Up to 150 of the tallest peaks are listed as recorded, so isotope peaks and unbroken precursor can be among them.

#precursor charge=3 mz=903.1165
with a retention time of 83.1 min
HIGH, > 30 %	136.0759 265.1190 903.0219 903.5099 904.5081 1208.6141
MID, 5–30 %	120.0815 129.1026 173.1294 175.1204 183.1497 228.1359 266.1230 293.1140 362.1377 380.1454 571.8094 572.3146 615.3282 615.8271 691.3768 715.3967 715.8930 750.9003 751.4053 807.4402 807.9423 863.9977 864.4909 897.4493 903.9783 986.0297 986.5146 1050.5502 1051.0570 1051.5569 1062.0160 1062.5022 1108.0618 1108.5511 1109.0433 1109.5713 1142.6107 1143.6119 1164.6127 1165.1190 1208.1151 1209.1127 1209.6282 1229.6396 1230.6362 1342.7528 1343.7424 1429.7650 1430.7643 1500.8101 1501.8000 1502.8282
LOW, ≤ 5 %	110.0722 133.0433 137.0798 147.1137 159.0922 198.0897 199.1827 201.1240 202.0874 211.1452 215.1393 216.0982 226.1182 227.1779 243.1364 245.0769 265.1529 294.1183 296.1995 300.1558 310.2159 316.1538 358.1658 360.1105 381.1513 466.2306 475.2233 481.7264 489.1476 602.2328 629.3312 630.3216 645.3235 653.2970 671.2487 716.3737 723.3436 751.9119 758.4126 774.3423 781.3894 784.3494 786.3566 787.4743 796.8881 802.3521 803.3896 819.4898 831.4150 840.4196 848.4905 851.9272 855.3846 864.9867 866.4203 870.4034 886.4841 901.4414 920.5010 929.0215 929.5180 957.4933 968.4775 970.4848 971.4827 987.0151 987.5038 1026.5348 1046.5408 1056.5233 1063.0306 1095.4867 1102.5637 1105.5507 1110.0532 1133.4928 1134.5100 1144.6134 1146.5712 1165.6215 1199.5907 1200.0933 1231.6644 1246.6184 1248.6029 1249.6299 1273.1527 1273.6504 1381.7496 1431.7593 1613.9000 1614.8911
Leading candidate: YESIDEDELLASLSPEELKELER
How sure: 0.99
Formula: C117H187N27O46
Calculated mass: 2706.3124 Da
Precursor mass error: +5.7 ppm
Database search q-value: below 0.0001
Protein match: Leiomodin-2 (Lmod2, Q3UHZ5)
Protein positions: 13-35
Precursor neutral mass: 2706.328 Da
Identified fragments: [(175.1204, "y1"), (787.4743, "y6"), (1142.6107, "y9"), (571.8094, "y9 2+"), (1229.6396, "y10"), (615.3282, "y10 2+"), (1342.7528, "y11"), (1429.7650, "y12"), (715.3967, "y12 2+"), (1500.8101, "y13"), (750.9003, "y13 2+"), (1613.9000, "y14"), (807.4402, "y14 2+"), (863.9977, "y15 2+"), (986.0297, "y17 2+"), (1050.5502, "y18 2+"), (1108.0618, "y19 2+"), (1164.6127, "y20 2+"), (1208.1151, "y21 2+"), (293.1140, "b2"), (380.1454, "b3"), (1199.5907, "y21-NH3 2+"), (362.1377, "b3-H2O"), (475.2233, "b4-H2O"), (265.1190, "a2"), (897.4493, "precursor-NH3 3+"), (173.1294, "internal-SI-CO"), (199.1827, "internal-LL-CO"), (201.1240, "internal-SI"), (215.1393, "internal-EL-CO"), (227.1779, "internal-LL"), (243.1364, "internal-EL"), (245.0769, "internal-DE"), (316.1538, "internal-SID"), (358.1658, "internal-IDE"), (489.1476, "internal-DEDE"), (136.0759, "imm. Y"), (137.0798, "imm. Y isotope"), (266.1230, "a2 isotope"), (294.1183, "b2 isotope"), (381.1513, "b3 isotope"), (572.3146, "y9 2+ isotope"), (615.8271, "y10 2+ isotope"), (715.8930, "y12 2+ isotope"), (751.4053, "y13 2+ isotope"), (751.9119, "y13 2+ 2nd isotope"), (807.9423, "y14 2+ isotope"), (1051.0570, "y18 2+ isotope"), (1051.5569, "y18 2+ 2nd isotope"), (1143.6119, "y9 isotope"), (1144.6134, "y9 2nd isotope"), (1165.1190, "y20 2+ isotope"), (1165.6215, "y20 2+ 2nd isotope"), (1200.0933, "y21-NH3 2+ isotope"), (1208.6141, "y21 2+ isotope"), (1209.1127, "y21 2+ 2nd isotope"), (1230.6362, "y10 isotope"), (1430.7643, "y12 isotope"), (1431.7593, "y12 2nd isotope"), (1614.8911, "y14 isotope")]

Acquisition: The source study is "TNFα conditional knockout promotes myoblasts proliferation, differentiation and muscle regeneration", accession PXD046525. This sample is of Mus musculus origin. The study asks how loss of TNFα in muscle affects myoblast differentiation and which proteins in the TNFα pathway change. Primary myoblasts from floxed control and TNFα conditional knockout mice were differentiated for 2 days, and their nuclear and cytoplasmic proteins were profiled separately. Conditions of this sample: material: primary myoblasts; genotype: floxed control (Tnf flox); time: 2 days differentiation; extract: nuclear protein fraction. The proteins were cleaved with trypsin. Data were collected with HCD fragmentation on Orbitrap Exploris 480.